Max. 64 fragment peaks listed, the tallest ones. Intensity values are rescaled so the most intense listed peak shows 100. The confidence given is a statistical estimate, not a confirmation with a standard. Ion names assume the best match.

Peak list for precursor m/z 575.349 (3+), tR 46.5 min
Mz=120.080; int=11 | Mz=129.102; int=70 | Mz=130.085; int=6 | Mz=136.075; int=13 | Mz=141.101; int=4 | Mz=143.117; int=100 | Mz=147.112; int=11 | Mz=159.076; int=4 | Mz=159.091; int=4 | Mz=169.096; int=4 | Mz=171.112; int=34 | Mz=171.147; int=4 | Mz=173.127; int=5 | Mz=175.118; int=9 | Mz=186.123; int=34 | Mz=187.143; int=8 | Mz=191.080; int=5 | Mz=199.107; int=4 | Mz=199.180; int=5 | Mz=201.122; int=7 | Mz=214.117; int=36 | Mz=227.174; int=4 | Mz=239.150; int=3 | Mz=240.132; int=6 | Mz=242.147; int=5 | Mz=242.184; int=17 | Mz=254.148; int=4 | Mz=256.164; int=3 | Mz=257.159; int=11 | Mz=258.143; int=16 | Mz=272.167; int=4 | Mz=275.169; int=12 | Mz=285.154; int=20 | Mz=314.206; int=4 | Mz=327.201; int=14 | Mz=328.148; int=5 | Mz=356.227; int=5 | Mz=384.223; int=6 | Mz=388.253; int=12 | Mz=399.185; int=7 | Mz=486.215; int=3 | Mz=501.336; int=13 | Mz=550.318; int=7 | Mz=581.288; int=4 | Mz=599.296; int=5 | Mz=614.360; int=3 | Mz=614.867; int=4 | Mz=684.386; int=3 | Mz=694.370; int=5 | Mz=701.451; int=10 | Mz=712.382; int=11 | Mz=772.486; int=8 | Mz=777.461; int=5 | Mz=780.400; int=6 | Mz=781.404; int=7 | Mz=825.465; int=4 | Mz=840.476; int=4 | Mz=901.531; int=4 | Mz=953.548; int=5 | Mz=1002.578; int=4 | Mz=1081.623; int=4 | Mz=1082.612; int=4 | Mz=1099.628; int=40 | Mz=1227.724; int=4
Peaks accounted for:
m/z 147.11: y1 +K
m/z 275.17: y2 +Q
m/z 388.25: y3 +I
m/z 501.34: y4 +L
m/z 701.45: y6 +SL
m/z 772.49: y7 +A
m/z 901.53: y8 +E
m/z 1002.58: y9 +T
m/z 1099.63: y10 +P
m/z 550.32: y10^2+
m/z 1227.72: y11 +K
m/z 614.36: y11^2+
m/z 777.46: y14^2+ +NVL
m/z 171.11: b2 +AV
m/z 285.15: b3 +N
m/z 384.22: b4 +V
m/z 129.10: y1-18
m/z 130.09: y1-17
m/z 258.14: y2-17
m/z 1081.62: y10-18
m/z 1082.61: y10-17
m/z 143.12: a2
m/z 257.16: a3
m/z 356.23: a4
m/z 159.08: int(AS)
m/z 173.13: int(SL-28)
m/z 186.12: int(VN-28)
m/z 199.11: int(PT)
m/z 199.18: int(LL-28)
m/z 201.12: int(SL)
m/z 214.12: int(VN)
m/z 227.17: int(LL)
m/z 242.15: int(IQ)
m/z 242.18: int(LK)
m/z 314.21: int(SLL)
m/z 327.20: int(NVL)
m/z 328.15: int(PTE)
m/z 399.19: int(PTEA)
m/z 486.22: int(PTEAS)
m/z 599.30: int(PTEASL)
m/z 614.87: y11^2+ 13C
Peptide call: AVNVLKPTEASLLIQK - 99%
Mods: none | Formula: C78H138N20O23 | Cleavages seen: 13 of 15 | Protein: Biotin carboxylase (ACC2, B7GEB5) | Observed mass: 1723.025 Da | Stretches of unproven order: A1-V2, S11-L12

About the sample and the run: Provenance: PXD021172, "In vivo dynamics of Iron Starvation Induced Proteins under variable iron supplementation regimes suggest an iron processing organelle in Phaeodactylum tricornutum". Sample from Phaeodactylum tricornutum. Conditions of this sample: material: cells. Proteolysis was carried out with trypsin. The mass spectrometer was Q Exactive Plus.